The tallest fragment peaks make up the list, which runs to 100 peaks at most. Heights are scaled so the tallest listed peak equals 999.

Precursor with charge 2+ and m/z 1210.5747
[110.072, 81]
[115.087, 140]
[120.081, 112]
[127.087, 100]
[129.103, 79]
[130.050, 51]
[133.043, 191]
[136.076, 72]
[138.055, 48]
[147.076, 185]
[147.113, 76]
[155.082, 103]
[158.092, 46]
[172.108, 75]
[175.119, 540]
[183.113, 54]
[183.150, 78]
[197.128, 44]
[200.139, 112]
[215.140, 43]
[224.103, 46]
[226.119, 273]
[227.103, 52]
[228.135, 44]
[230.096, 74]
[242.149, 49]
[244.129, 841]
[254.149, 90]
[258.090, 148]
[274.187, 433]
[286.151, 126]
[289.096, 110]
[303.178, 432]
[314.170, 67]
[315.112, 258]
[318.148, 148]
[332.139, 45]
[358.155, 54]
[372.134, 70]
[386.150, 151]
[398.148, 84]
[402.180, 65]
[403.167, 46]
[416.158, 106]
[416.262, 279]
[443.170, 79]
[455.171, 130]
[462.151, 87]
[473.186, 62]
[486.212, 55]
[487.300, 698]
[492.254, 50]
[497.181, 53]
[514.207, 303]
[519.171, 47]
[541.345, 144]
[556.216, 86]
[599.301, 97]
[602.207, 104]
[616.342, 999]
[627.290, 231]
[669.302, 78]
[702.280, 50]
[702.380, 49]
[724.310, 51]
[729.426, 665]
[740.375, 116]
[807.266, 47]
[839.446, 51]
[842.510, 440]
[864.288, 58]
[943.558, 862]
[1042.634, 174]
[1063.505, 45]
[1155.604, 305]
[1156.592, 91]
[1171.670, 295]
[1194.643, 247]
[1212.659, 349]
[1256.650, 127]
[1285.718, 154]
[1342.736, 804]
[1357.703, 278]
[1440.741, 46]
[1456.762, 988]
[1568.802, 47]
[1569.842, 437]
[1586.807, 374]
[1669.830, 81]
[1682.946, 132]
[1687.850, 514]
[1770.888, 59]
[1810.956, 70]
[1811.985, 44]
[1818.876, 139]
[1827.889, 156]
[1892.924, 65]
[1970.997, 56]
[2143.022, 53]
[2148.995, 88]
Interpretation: LTGPC[Carbamidomethyl]GM[Oxidation]TEDGNEVTLIEAIQR
Confidence: 50%
Competing matches: LTGPC[Carbamidomethyl]GM[Oxidation]TEDGNEVTLLEAIQR, 50%
Neutral mass: 2419.135 Da
Matched peaks, assuming the first:
y5: 616.342
y8: 943.558
y12: 1342.736
y4: 487.300
y6: 729.426
y1: 175.119
y15: 1687.850
y7: 842.510
y2: 303.178
y14: 1586.807
y10: 1171.670
y3: 416.262
internal-GPC[Carbamidomethyl]: 315.112
imm. C(cam): 133.043
y9: 1042.634
y11: 1285.718
internal-PC[Carbamidomethyl]: 258.090
y2-NH3: 286.151
internal-TGPC[Carbamidomethyl]: 416.158
internal-GP: 155.082
internal-GP-CO: 127.087
b3-H2O: 254.149
y19: 2148.995
internal-PC[Carbamidomethyl]GM[Oxidation]: 462.151
y15-H2O: 1669.830
b7-CH4SO: 669.302
internal-PC[Carbamidomethyl]-CO: 230.096
internal-GPC[Carbamidomethyl]G: 372.134
internal-IEA: 314.170
y16-CH4SO: 1770.888
internal-IQ: 242.149
y14-H2O: 1568.802
y13-NH3: 1440.741
y1-NH3: 158.092
b2-H2O: 197.128
b2: 215.140

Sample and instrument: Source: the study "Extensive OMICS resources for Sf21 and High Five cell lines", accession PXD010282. Species listed for the study: Spodoptera frugiperda and Trichoplusia ni. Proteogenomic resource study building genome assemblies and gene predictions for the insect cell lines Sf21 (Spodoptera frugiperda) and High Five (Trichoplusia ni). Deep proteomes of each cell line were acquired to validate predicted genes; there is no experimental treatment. Recorded for this sample: strain: Sf21; material: cells; extract: tryptic peptides, high pH reversed-phase prefractionated; method: MaxQuant Andromeda peak list, HCD FTMS. The enzyme used for digestion was trypsin. The peak lists were processed by MaxQuant, which moves fragments of known charge to their 1+ m/z.